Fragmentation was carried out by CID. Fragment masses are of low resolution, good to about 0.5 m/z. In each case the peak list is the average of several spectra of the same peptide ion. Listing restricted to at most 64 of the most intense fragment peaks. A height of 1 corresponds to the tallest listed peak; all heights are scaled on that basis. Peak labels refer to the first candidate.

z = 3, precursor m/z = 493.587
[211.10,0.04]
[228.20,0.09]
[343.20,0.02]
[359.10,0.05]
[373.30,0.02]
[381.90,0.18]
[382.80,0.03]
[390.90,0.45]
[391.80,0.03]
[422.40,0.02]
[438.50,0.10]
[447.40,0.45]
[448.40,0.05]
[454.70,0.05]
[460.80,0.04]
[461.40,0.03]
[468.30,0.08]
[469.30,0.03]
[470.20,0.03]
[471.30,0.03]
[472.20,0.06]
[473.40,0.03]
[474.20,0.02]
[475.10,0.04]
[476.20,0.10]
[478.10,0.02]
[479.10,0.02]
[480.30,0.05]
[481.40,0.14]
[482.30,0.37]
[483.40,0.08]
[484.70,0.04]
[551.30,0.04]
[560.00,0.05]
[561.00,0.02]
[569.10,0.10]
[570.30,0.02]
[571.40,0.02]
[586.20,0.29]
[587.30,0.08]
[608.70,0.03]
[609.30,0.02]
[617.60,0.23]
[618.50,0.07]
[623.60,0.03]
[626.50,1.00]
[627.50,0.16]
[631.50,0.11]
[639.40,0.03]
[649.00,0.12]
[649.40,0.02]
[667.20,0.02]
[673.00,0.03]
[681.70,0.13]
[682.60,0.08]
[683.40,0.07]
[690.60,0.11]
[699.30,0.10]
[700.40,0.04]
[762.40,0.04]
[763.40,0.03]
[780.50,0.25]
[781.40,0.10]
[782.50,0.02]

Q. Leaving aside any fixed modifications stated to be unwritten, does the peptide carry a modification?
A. No, none.

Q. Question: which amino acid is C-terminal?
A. K, lysine.

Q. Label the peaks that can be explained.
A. y12²⁺ = 626.50, y7²⁺ = 390.90, y4 = 447.40, y7 = 780.50, y6 or y12-H2O²⁺ = 617.60, b9²⁺ = 481.40, y13²⁺ = 690.60, b7 = 699.30, y7 isotope = 781.40, b2 = 228.20, y4 isotope = 448.40, b7 isotope = 700.40

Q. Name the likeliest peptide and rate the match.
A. VKPGDVCYVAGWGK
ID confidence: confident